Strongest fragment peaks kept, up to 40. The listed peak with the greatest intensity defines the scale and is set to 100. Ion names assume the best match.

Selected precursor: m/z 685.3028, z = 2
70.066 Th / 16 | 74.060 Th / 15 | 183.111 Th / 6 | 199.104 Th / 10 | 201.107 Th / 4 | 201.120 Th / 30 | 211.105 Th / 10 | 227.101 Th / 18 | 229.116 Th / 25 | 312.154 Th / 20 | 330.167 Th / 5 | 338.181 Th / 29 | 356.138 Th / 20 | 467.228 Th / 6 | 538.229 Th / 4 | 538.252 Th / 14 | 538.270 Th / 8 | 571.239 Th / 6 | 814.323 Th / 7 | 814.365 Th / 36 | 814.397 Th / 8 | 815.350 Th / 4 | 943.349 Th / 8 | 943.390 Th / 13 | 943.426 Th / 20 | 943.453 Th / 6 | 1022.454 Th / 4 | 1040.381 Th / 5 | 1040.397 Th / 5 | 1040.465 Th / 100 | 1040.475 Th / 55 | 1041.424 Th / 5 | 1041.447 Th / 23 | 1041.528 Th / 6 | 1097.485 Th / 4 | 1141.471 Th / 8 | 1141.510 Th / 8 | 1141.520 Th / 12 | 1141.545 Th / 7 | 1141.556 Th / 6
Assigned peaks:
m/z 338.18: y2
m/z 467.23: y3
m/z 538.27: y4
m/z 814.37: y6
m/z 943.43: y7
m/z 1040.47: y8
m/z 1141.52: y9
m/z 571.24: y9²⁺
m/z 229.12: b2
m/z 330.17: b3
m/z 1022.45: y8-H2O
m/z 211.11: b2-H2O
m/z 312.15: b3-H2O
m/z 538.25: b5-H2O
m/z 201.12: a2
m/z 199.10: int(TP)
m/z 227.10: int(PE)
m/z 70.07: imm(P)
m/z 74.06: imm(T)
Best candidate: EVTPEEFAEYR
Confidence: 99%
Chemical formula: C61H88N14O22 | Calculated mass: 1368.6198 Da | Error: -20.9 ppm | Intensity explained: 64% | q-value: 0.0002 | From protein: ATPase AAA-2 domain protein (Lreu_0045, A5VHJ7) | Protein's organism: Limosilactobacillus reuteri | Neutral mass: 1368.591 Da | Residues whose order the peaks leave open: E1-V2, E6-F7, Y10-R11

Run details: Experimental condition: organism: Lactobacillus reuteri; strain: ATCC 23272; material: cell pellet; time: 60 h growth; medium: MRS broth, anaerobic. The peptides result from digestion with trypsin. What were the spectra measured on? TripleTOF 5600.